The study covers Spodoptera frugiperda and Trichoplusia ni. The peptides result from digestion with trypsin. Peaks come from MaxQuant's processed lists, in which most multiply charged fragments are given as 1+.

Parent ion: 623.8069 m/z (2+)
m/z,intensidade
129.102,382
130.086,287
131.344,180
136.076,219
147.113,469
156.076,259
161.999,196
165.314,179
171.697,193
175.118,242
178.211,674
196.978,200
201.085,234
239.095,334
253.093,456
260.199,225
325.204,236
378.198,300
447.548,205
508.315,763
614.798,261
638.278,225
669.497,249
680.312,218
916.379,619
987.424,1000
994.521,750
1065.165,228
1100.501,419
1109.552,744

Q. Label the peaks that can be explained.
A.
147.11	y1 +K
260.20	y2 +I
994.52	y9
1109.55	y10 +N[Deamidated]
253.09	b2 +HN[Deamidated]
916.38	b8
987.42	b9 +A
1100.50	b10 +I
129.10	y1-H2O
130.09	y1-NH3
614.80	parent-H2O 2+
136.08	imm(Y)

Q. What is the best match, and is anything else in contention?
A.
1. HN[Deamidated]GQLSYDAIK	almost certain